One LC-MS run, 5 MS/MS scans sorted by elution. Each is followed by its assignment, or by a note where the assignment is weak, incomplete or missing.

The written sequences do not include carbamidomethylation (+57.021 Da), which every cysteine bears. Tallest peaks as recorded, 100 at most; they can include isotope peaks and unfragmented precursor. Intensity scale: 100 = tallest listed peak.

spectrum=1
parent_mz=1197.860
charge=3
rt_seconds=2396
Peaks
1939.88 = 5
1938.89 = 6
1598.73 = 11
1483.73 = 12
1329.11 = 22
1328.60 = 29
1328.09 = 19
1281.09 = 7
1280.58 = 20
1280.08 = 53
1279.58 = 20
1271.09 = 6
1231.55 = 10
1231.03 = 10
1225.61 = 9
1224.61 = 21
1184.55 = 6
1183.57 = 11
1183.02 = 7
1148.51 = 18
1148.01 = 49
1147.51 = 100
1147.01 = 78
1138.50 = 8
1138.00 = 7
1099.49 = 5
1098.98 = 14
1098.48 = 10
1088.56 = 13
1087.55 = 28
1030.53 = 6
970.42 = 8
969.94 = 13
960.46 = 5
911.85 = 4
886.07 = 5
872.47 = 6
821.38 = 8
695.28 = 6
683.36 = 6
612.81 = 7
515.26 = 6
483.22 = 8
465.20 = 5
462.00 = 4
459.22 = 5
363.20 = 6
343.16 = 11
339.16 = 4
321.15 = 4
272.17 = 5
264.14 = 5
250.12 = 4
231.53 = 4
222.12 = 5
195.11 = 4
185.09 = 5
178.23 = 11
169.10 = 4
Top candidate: GTPSGTPATS(+79.97)PPPAPPCPQDDCVHGSAAQASATAPR
ID confidence: 0.40
Other possibilities: GTPSGT(+79.97)PATSPPPAPPCPQDDCVHGSAAQASATAPR 0.30; GT(+79.97)PSGTPATSPPPAPPCPQDDCVHGSAAQASATAPR 0.05; GTPSGTPAT(+79.97)SPPPAPPCPQDDCVHGSAAQASATAPR 0.05; other 0.20
Localization is not certain.
Protein match: Hamartin (Tsc1, Q9EP53)
Fragment assignments, assuming the first: y2 272.17, y9 872.47, y11 1030.53, y12 1087.55, y13 1224.61, y13++ 612.81, y16 1598.73, y19 1938.89, y19++ 969.94, y21++ 1098.48, y22++ 1147.01, y25++ 1279.58, y26++ 1328.09, b4 343.16, y22-H2O++ 1138.00, b6-H2O 483.22, int PA 169.10, int PS 185.09, int PP 195.11, int PPPA 363.20, int PPCPQD 695.28, y12 isotope 1088.56, y21++ isotope 1098.98, y21++ 2nd isotope 1099.49, y22-H2O++ isotope 1138.50, y22++ isotope 1147.51, y22++ 2nd isotope 1148.01, y22++ 3rd isotope 1148.51, y13 isotope 1225.61, y25++ isotope 1280.08, y25++ 2nd isotope 1280.58, y25++ 3rd isotope 1281.09, y26++ isotope 1328.60, y26++ 2nd isotope 1329.11, y19 isotope 1939.88

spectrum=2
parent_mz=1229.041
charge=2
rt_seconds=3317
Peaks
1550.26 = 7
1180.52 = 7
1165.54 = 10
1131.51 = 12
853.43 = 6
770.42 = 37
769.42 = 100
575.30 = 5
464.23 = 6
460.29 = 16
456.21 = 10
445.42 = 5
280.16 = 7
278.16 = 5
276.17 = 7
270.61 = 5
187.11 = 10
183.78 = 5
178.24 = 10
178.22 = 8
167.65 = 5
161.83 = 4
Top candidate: DVATS(+79.97)PISPTENNTT(+79.97)PPDALTR
ID confidence: 0.15
Other possibilities: DVATSPIS(+79.97)PTENNTT(+79.97)PPDALTR 0.15; DVATS(+79.97)PIS(+79.97)PTENNTTPPDALTR 0.10; other 0.60
Localization is not certain.
Fragment assignments, assuming the first: y2 276.17, y4 460.29, y7 769.42, y10 1165.54, b5-H3PO4 456.21, a2 187.11, y7 isotope 770.42

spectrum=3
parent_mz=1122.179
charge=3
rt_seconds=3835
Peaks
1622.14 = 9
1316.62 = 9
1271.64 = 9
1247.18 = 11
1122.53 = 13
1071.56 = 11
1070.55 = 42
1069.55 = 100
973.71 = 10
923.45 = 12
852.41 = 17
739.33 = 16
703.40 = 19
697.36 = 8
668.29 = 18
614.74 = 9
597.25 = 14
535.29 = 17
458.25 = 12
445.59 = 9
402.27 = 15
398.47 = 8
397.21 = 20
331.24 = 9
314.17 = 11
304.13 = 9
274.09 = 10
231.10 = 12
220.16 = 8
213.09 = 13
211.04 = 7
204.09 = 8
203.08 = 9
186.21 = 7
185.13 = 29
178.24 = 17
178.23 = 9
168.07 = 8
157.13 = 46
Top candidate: ALETMAEQTTDVVHS(+79.97)PSTDTTPGPDTEAALAK
ID confidence: 0.50
Other possibilities: ALETMAEQTTDVVHSPS(+79.97)TDTTPGPDTEAALAK 0.15; ALETMAEQT(+79.97)TDVVHSPSTDTTPGPDTEAALAK 0.05; ALETMAEQTT(+79.97)DVVHSPSTDTTPGPDTEAALAK 0.05; other 0.25
Localization is not certain.
Fragment assignments, assuming the first: y3 331.24, y4 402.27, y7 703.40, y9++ 458.25, y11 1069.55, y11++ 535.29, y13 1271.64, b2 185.13, b3 314.17, b4-H2O 397.21, a2 157.13, int PD 213.09, int ET 231.10, int TMA 304.13, int PGPDTE 597.25, y11 isotope 1070.55, y11 2nd isotope 1071.56

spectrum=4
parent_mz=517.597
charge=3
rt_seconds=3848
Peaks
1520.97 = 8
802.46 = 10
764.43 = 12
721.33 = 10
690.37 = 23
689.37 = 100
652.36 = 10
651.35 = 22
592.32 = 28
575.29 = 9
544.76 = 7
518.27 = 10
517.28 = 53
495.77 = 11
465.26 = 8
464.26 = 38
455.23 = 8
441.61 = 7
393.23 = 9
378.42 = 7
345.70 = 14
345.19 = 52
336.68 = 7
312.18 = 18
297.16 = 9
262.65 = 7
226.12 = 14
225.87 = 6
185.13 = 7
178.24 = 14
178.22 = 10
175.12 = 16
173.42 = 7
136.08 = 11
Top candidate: LASNS(+79.97)PVLPQAFAR
ID confidence: 0.80
Other possibilities: LAS(+79.97)NSPVLPQAFAR 0.20
Localization is not certain.
Protein match: 26S proteasome non-ATPase regulatory subunit 9 (Psmd9, Q9CR00)
Fragment assignments, assuming the first: y1 175.12, y3 393.23, y4 464.26, y5 592.32, y6 689.37, y6++ 345.19, y7 802.46, b2 185.13, y5-NH3 575.29, y6-NH3++ 336.68, b5-H3PO4 455.23, b7-H3PO4 651.35, b8-H3PO4 764.43, int PQ 226.12, int PQA 297.16, y6++ isotope 345.70, y4 isotope 465.26, y6 isotope 690.37

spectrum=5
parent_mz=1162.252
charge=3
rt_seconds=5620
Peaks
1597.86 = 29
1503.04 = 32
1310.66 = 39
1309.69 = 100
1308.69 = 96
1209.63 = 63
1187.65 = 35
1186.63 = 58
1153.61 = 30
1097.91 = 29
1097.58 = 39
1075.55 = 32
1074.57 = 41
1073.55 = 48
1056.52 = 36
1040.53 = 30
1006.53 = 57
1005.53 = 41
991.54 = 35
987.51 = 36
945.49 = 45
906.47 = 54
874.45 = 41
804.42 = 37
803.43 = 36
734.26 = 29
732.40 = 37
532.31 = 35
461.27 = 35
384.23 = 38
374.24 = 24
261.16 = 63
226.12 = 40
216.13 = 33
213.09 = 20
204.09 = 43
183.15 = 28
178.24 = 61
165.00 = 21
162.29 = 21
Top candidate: ILSDVTHS(+79.97)AVFGVPASKS(+79.97)TQLLQAAAAEASLNK
ID confidence: 0.15
Other possibilities: ILS(+79.97)DVTHSAVFGVPASKS(+79.97)TQLLQAAAAEASLNK 0.15; ILSDVTHS(+79.97)AVFGVPASKST(+79.97)QLLQAAAAEASLNK 0.10; ILSDVT(+79.97)HSAVFGVPASKS(+79.97)TQLLQAAAAEASLNK 0.10; other 0.50
Localization is not certain.
Fragment assignments, assuming the first: y2 261.16, y3 374.24, y4 461.27, y5 532.31, y7 732.40, y8 803.43, y9 874.45, y10 945.49, y11 1073.55, y12 1186.63, y11-NH3 1056.52, y16-H3PO4 1597.86, b9-H3PO4 906.47, b10-H3PO4 1005.53, b12-H3PO4 1209.63, b13-H3PO4 1308.69, int SK 216.13, b13-H3PO4 isotope 1309.69

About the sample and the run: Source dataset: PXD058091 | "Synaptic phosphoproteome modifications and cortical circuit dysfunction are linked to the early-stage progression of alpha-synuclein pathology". This sample is of Mus musculus origin. The sample: strain: C57; material: sensorimotor cortex homogenate; treatment: alpha-synuclein preformed fibrils; time: 3 months post-injection; extract: phosphopeptide enrichment (PolyMAC). Peptides were produced with trypsin as the protease. Instrument: Orbitrap Fusion Lumos; fragmentation: HCD.